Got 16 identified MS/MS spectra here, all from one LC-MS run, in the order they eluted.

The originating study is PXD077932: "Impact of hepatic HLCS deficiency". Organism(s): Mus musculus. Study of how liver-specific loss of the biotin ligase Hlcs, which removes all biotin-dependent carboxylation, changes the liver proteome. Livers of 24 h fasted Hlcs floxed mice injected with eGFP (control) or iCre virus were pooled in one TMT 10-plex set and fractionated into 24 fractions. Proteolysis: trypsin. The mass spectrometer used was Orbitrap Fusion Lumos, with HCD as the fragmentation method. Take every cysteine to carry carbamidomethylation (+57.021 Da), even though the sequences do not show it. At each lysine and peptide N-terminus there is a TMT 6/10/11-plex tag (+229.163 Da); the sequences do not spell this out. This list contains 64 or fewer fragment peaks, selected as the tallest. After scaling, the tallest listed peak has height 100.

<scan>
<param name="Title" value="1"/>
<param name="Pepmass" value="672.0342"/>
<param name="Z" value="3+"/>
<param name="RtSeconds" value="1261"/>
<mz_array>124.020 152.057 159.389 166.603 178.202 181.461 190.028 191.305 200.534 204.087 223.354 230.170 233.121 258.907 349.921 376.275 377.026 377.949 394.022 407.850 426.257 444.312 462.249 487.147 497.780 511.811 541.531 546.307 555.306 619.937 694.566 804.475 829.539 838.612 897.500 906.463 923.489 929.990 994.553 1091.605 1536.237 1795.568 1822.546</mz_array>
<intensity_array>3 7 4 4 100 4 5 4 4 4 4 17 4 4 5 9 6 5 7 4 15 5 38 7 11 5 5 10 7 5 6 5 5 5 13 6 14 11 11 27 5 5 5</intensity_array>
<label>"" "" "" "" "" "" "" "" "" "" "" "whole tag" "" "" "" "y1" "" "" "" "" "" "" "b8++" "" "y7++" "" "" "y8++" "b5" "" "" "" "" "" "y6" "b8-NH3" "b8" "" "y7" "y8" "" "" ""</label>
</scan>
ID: GGGPGPRDPPPGETHK [0.90]
Monoisotopic mass: 2013.0798 Da | Mass error: +0.5 ppm | Intensity explained: 38% | Protein match: Ras-related protein R-Ras (Rras, P10833)

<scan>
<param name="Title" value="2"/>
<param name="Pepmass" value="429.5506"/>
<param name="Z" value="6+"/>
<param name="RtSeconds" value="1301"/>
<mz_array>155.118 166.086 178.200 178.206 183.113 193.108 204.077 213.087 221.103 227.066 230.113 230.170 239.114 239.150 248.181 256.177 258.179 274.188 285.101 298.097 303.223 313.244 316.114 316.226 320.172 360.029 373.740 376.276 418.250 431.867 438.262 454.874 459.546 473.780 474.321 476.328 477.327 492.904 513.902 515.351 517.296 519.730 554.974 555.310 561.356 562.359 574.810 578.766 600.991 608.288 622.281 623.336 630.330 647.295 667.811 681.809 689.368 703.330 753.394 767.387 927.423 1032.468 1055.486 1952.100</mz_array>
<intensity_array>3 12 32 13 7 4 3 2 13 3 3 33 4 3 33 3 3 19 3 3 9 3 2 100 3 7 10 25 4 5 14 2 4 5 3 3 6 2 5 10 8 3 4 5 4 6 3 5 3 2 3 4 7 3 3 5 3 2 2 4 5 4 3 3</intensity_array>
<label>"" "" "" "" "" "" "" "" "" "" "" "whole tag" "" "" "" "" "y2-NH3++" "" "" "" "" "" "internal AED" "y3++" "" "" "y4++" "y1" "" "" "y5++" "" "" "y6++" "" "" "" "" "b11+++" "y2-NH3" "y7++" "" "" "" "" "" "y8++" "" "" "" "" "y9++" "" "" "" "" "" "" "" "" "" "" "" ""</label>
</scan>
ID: VM[Oxidation]HTQCHSTPDSAEDVRK [0.90]
Monoisotopic mass: 2571.2576 Da | Mass error: +0.9 ppm | Intensity explained: 43% | Protein match: Alpha-2-HS-glycoprotein (Ahsg, P29699)

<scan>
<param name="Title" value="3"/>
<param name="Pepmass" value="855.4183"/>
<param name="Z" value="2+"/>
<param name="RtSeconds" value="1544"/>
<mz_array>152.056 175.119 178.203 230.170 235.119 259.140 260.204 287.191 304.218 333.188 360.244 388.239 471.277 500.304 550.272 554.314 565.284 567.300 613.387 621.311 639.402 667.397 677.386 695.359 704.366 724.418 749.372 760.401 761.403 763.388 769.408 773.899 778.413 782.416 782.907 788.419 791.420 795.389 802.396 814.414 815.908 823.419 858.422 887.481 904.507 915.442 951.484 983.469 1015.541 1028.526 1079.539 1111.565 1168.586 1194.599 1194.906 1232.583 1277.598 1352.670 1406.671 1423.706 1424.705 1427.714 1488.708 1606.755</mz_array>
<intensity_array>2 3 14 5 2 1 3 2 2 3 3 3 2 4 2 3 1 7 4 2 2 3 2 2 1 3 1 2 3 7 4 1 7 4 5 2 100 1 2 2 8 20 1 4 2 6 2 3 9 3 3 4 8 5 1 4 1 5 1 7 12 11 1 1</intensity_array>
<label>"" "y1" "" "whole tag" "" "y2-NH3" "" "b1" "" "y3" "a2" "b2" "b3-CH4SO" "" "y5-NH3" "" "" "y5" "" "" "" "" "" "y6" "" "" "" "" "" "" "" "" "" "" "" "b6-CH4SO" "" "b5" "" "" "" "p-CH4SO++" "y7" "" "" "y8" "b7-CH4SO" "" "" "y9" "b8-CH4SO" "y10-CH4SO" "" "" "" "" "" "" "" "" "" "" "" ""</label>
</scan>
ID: GTM[Oxidation]M[Oxidation]IGYQPHGTR [0.90]
Monoisotopic mass: 1708.8228 Da | Mass error: -0.4 ppm | Intensity explained: 22% | Protein match: Cysteine sulfinic acid decarboxylase (Csad, Q9DBE0)

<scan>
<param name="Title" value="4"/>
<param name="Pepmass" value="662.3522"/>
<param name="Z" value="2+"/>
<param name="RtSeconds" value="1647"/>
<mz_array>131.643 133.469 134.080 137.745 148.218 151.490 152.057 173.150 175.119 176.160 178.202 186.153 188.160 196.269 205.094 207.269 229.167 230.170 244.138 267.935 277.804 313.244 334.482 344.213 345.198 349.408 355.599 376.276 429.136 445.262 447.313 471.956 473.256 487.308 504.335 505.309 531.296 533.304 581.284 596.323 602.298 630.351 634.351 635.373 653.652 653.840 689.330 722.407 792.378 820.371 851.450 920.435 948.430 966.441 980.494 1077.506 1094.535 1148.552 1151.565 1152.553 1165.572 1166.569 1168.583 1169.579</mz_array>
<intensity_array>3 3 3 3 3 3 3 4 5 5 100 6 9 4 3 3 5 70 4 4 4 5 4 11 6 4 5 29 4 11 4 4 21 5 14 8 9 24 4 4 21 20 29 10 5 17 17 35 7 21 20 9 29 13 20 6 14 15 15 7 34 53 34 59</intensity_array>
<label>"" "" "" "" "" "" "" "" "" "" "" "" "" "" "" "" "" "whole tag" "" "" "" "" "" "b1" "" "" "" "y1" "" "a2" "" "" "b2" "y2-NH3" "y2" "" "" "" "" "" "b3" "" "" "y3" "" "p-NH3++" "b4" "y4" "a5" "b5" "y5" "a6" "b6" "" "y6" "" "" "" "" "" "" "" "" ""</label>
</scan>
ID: NEESMQK [0.99]
Monoisotopic mass: 1322.6906 Da | Mass error: -0.6 ppm | Intensity explained: 39% | Protein match: Cytochrome P450 7B1 (Cyp7b1, Q60991)

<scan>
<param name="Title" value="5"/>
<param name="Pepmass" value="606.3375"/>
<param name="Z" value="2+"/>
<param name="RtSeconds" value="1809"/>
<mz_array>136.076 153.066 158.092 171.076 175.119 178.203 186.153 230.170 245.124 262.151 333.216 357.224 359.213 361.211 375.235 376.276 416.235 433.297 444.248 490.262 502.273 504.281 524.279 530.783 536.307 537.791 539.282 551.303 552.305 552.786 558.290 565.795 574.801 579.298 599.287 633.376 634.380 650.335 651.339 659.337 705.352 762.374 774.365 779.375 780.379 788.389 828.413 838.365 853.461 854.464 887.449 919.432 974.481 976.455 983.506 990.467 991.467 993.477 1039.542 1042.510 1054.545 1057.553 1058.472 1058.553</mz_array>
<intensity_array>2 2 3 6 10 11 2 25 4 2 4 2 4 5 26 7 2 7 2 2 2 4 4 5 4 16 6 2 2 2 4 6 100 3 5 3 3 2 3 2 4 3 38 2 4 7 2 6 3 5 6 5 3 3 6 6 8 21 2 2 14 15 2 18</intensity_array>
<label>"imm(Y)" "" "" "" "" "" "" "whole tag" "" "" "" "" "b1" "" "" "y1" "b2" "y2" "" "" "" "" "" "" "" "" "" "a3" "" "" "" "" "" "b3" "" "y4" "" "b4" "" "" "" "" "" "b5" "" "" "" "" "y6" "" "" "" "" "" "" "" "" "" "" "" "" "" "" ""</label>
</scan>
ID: EGYAEGK [0.90]
Monoisotopic mass: 1210.6599 Da | Mass error: +0.4 ppm | Intensity explained: 13% | Protein match: Peptidyl-prolyl cis-trans isomerase FKBP7 (Fkbp7, O54998)
Probable co-eluting peptide: MM[Oxidation]NTDLSR (2+), giving y1 175.119, y2 262.151, y3 375.235, y4 490.262, y6 705.352, b5 838.365

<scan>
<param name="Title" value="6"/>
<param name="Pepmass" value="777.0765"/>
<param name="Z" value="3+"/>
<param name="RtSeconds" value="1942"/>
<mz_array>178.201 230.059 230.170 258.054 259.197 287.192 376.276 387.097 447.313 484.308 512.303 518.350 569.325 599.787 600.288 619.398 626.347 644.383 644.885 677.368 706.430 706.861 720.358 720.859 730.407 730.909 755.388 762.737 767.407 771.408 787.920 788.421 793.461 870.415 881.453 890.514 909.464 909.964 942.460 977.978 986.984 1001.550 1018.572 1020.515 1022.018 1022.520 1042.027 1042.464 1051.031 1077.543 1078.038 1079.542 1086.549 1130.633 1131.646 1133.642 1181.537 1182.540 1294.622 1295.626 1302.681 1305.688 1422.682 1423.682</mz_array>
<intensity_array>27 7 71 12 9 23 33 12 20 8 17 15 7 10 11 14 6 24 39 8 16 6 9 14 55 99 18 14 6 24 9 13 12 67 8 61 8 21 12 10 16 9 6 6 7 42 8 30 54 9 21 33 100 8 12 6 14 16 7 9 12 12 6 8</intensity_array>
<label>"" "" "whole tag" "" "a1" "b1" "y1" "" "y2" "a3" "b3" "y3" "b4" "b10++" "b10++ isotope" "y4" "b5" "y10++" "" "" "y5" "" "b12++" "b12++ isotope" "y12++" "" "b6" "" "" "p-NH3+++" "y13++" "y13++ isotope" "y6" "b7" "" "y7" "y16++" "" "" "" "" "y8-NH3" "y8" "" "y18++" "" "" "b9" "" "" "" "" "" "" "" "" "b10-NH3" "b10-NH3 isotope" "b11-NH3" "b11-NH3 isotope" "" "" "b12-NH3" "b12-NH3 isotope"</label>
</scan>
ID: GPQGGEDGDRLQPSSTAAK [0.99]
Monoisotopic mass: 2328.2075 Da | Mass error: +0.1 ppm | Intensity explained: 52% | Protein match: Corrinoid adenosyltransferase MMAB (Mmab, Q9D273)

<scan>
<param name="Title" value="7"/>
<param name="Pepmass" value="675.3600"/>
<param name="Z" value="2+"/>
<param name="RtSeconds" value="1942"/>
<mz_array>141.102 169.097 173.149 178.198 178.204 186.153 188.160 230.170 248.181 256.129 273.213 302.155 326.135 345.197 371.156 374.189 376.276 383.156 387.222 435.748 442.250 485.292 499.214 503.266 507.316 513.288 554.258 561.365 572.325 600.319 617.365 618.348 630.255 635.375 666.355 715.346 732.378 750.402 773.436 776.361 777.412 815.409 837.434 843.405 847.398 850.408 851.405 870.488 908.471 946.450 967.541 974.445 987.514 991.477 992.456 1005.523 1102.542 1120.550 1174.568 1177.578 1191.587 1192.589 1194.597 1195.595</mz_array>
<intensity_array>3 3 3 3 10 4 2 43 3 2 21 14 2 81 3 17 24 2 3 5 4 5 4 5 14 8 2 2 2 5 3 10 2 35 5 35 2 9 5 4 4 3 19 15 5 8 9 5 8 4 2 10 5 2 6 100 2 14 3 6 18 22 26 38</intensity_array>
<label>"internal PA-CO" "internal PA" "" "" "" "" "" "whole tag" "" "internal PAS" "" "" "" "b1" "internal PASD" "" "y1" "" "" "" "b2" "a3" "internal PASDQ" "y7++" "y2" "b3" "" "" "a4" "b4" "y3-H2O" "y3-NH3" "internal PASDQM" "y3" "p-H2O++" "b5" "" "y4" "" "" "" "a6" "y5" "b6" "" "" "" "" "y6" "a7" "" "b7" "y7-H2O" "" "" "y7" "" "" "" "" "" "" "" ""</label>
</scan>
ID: DPASDQMK [0.99]
Monoisotopic mass: 1348.7062 Da | Mass error: -0.6 ppm | Intensity explained: 63%

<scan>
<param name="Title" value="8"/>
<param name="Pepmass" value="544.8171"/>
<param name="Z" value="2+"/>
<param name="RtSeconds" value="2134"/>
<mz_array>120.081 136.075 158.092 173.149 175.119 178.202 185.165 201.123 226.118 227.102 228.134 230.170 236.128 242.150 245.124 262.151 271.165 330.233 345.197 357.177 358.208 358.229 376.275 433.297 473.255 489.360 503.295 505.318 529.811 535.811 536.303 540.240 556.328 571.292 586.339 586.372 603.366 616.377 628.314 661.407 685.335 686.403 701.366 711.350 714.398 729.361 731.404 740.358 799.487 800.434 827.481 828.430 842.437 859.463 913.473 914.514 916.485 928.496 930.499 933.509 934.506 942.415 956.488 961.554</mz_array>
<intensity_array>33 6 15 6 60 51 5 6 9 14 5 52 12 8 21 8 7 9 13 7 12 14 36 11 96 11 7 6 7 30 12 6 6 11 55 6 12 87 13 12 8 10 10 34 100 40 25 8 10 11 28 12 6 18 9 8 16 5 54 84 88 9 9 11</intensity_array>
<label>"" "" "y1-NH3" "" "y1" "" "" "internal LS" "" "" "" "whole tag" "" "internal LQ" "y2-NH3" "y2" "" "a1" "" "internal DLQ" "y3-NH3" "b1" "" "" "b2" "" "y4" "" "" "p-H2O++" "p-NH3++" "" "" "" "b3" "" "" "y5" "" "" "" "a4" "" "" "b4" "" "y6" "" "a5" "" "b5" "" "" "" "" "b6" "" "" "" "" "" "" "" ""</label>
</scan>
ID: QDLQLSR [0.98]
Monoisotopic mass: 1087.6189 Da | Mass error: +0.7 ppm | Intensity explained: 48% | Protein match: Nucleotide exchange factor SIL1 (Sil1, Q9EPK6)

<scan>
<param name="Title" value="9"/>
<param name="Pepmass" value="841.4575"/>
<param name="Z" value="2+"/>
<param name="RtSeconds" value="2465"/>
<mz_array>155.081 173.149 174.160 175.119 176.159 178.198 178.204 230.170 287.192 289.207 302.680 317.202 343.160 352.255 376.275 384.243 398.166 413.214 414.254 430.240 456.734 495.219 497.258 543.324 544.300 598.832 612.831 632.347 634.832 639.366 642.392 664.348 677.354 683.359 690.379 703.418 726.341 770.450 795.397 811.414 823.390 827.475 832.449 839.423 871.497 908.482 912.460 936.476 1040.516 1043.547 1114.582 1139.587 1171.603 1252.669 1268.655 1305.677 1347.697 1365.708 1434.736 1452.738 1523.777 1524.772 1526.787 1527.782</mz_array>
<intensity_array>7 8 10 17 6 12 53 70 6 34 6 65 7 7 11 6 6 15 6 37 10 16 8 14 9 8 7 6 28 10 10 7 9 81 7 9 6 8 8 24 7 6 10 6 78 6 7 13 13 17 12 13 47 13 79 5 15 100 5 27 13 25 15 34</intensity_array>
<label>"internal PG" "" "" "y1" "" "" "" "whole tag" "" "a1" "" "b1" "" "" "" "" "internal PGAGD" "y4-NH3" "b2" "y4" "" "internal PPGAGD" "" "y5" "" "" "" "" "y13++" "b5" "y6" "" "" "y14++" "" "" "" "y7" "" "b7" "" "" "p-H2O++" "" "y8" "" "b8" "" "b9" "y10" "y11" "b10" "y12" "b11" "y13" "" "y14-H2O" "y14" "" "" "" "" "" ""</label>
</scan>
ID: SPPGAGDTQVLPASR [0.99]
Monoisotopic mass: 1680.8998 Da | Mass error: +0.4 ppm | Intensity explained: 69% | Protein match: Reticulophagy regulator 3 (Retreg3, Q9CQV4)

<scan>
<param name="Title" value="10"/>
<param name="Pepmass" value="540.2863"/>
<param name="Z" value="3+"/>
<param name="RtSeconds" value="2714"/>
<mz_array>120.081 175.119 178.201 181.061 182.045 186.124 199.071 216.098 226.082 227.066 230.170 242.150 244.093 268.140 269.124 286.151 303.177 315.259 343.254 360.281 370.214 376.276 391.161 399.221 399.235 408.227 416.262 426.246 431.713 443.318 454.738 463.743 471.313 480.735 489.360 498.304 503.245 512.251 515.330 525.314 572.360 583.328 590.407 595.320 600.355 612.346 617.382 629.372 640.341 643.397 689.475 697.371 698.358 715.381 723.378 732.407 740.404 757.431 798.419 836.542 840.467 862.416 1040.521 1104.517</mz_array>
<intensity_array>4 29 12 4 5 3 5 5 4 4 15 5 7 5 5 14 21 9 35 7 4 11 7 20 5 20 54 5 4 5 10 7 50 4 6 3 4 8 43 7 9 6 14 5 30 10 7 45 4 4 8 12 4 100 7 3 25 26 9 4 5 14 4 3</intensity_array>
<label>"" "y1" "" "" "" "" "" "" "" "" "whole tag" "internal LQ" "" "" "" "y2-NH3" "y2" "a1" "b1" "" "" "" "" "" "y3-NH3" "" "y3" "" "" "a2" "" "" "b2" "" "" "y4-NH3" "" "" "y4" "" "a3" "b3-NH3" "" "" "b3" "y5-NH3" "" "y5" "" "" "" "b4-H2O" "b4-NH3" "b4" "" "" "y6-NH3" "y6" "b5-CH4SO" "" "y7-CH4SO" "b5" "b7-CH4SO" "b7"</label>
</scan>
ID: LQEDM[Oxidation]QNVLQR [0.99]
Monoisotopic mass: 1617.8347 Da | Mass error: +1.4 ppm | Intensity explained: 71% | Protein match: Acyl-CoA-binding domain-containing protein 5 (Acbd5, Q5XG73)

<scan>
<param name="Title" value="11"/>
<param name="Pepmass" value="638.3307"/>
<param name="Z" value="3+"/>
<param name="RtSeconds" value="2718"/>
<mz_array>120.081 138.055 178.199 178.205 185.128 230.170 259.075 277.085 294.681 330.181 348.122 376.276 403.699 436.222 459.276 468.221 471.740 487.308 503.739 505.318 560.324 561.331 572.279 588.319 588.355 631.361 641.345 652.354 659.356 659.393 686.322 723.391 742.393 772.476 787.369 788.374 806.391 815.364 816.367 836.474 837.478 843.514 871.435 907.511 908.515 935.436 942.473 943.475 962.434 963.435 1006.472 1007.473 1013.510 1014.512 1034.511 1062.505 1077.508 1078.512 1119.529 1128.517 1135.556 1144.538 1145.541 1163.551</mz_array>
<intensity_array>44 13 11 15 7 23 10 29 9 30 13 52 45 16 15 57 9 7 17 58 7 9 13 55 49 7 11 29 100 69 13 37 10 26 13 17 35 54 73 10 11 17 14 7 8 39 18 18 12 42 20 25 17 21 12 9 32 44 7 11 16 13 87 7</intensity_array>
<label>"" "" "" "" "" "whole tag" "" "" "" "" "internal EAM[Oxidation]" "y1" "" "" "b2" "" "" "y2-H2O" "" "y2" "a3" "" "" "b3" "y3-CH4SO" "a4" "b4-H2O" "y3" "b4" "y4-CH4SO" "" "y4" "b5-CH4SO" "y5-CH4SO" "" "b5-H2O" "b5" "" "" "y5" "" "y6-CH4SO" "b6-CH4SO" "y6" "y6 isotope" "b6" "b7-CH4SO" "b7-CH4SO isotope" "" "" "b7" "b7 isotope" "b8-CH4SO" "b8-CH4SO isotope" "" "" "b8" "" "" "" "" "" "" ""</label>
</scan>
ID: TQEAM[Oxidation]EAALAM[Oxidation]EK [0.99]
Monoisotopic mass: 1911.9687 Da | Mass error: +0.8 ppm | Intensity explained: 53%

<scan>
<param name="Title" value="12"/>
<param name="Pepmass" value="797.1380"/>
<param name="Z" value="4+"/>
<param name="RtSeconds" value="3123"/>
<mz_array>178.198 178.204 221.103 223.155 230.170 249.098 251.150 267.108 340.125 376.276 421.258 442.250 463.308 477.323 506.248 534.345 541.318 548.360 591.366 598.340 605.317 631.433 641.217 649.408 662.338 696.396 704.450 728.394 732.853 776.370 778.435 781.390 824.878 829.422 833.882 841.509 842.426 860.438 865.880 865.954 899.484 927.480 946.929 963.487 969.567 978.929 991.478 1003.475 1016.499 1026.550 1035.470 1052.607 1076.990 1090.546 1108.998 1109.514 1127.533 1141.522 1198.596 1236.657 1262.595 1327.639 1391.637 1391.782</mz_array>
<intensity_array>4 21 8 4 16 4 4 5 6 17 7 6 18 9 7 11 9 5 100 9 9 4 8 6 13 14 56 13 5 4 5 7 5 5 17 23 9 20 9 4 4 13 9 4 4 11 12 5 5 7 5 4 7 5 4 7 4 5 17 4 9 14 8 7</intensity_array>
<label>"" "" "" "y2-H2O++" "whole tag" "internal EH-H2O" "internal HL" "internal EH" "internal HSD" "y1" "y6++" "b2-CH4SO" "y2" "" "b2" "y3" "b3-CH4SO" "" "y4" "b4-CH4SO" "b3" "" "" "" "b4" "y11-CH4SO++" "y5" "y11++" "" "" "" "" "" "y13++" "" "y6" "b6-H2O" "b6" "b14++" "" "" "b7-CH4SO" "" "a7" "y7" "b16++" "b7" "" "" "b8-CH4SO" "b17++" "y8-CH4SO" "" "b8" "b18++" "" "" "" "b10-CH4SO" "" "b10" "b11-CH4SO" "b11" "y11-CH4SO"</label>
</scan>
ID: M[Oxidation]EVGPTMVGDEHSDPELM[Oxidation]QHLGASK [0.99]
Monoisotopic mass: 3184.5245 Da | Mass error: -0.5 ppm | Intensity explained: 76% | Protein match: GTP cyclohydrolase 1 feedback regulatory protein (Gchfr, P99025)

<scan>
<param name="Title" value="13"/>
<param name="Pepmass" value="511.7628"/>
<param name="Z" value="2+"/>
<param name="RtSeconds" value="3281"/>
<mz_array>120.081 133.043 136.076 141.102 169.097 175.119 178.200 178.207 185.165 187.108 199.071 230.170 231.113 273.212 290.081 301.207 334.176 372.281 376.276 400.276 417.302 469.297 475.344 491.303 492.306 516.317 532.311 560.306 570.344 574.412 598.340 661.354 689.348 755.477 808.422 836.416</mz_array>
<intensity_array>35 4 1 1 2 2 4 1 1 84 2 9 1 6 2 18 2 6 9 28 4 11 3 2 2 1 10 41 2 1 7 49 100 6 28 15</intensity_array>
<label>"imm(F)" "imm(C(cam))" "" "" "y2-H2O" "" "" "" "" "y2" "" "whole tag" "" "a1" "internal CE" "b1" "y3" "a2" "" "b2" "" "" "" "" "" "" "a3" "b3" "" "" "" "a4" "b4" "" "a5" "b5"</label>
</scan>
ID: AVCEFPA [0.95]
Monoisotopic mass: 1021.5106 Da | Mass error: +0.5 ppm | Intensity explained: 87% | Protein match: Mannose-binding protein A (Mbl1, P39039)

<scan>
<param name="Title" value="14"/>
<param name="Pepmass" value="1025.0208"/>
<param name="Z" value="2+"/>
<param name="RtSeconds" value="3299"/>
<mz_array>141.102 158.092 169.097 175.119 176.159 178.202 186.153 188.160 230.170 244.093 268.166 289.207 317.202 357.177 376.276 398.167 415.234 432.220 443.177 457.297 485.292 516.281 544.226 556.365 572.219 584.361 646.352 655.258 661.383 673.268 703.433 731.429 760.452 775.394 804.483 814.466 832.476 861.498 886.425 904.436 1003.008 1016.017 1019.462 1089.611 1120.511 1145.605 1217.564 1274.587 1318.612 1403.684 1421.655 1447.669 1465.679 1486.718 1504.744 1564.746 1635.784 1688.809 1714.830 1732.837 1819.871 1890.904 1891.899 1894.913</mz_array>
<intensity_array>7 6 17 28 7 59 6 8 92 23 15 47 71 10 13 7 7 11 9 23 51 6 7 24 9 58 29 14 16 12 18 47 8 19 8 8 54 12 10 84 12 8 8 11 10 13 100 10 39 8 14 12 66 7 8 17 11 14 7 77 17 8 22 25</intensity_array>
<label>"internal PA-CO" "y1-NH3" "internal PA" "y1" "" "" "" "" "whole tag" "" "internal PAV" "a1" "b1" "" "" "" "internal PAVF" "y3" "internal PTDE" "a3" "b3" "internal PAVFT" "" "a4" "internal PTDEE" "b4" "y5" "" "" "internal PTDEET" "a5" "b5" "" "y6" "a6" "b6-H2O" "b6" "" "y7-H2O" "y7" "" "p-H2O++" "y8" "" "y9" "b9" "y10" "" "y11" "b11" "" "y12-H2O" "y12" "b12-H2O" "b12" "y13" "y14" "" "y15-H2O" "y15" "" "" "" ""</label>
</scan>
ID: SPAVFTPTDEETIQER [0.99]
Monoisotopic mass: 2048.0265 Da | Mass error: +0.3 ppm | Intensity explained: 78% | Protein match: Interferon inducible GTPase 1C (Iigp1c, Q3UED7)

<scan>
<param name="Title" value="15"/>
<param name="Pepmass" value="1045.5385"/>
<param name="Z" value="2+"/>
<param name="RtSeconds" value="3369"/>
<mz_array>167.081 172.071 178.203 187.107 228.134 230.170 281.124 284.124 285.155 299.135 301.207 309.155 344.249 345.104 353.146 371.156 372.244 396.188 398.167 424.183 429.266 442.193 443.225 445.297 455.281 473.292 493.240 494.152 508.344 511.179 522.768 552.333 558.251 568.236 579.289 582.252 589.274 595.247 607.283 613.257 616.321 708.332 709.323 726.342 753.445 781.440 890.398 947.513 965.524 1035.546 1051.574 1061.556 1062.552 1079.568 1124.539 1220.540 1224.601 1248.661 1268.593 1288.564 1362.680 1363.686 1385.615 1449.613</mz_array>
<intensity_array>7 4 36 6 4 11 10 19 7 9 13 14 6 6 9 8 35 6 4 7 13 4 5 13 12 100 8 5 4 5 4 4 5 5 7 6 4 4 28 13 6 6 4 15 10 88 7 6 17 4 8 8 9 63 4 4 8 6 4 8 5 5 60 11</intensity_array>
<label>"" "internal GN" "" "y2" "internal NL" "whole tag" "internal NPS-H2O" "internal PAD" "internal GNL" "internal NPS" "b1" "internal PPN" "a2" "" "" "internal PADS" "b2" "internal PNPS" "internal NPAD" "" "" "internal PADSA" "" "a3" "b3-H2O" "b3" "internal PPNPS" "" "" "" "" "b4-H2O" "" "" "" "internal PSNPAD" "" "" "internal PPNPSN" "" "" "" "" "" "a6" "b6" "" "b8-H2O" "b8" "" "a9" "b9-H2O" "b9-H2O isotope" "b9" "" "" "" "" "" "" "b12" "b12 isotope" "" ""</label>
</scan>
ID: AATPPNPSNPADSAGNLVAP [0.90]
Monoisotopic mass: 2089.0643 Da | Mass error: -0.9 ppm | Intensity explained: 66% | Protein match: BAG family molecular chaperone regulator 3 (Bag3, Q9JLV1)

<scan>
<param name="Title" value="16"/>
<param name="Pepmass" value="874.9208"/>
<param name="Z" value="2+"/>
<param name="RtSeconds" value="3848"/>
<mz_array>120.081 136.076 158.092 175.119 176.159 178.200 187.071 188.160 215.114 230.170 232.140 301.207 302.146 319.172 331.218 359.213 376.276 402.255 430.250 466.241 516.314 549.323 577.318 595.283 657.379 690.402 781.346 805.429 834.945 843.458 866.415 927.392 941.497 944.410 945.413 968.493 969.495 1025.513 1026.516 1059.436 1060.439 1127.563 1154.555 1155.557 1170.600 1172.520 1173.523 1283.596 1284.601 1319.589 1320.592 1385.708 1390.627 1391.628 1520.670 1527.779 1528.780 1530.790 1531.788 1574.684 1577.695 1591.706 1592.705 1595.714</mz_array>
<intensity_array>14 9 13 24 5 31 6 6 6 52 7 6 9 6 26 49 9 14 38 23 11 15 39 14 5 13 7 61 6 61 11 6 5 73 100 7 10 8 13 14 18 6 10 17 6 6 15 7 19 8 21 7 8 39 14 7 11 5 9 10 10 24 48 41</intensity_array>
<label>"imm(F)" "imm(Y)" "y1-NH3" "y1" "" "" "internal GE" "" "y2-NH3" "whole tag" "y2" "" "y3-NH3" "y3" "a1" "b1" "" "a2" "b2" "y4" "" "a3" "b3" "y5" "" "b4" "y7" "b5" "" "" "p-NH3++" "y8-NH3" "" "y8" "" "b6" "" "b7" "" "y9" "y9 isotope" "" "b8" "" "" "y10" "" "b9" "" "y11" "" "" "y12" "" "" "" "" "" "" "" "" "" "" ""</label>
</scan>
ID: EAFIDYGEEFSGR [0.99]
Monoisotopic mass: 1747.8256 Da | Mass error: +0.8 ppm | Intensity explained: 52% | Protein match: Cytochrome P450, family 2, subfamily c, polypeptide 68 (Cyp2c68, K7N6C2)